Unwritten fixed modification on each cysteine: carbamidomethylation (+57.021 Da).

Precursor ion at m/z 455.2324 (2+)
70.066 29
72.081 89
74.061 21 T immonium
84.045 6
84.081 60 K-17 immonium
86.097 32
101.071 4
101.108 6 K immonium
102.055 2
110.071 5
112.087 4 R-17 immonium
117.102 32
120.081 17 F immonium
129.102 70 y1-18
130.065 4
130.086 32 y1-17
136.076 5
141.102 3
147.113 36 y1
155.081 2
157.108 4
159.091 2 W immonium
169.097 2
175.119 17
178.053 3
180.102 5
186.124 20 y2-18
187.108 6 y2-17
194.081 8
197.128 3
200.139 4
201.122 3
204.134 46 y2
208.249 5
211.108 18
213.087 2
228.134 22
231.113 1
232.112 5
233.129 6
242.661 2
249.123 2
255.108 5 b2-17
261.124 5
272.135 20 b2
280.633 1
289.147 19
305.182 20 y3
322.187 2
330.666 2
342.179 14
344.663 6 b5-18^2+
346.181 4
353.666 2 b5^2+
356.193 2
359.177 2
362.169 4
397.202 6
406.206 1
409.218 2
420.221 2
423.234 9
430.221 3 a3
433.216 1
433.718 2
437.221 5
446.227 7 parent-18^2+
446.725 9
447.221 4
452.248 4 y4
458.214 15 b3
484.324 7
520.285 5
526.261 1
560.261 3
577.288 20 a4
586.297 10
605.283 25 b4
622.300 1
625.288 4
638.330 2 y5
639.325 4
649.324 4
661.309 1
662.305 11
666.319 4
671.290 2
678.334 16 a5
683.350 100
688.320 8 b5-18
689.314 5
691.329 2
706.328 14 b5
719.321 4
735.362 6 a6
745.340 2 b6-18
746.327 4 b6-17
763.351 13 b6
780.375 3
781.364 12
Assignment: RDWFTGK
Reliability: high
Modifications: none
Chemical formula: C42H60N12O11
Calculated mass: 908.4505 Da
Precursor mass error: -0.2 ppm
Explained intensity: 46%
Bond coverage: 5 of 6
From protein: Dihydrolipoamide dehydrogenase (RAM_10650, A0A9R0U7K6)
Organism: Amycolatopsis mediterranei
Neutral mass: 908.450 Da
Residues the ladder does not order: R1-D2

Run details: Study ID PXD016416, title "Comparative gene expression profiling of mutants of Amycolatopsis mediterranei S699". The sample was prepared from Amycolatopsis mediterranei S699. Sample details: material: cells. The digest was prepared with trypsin. Instrument: Q Exactive.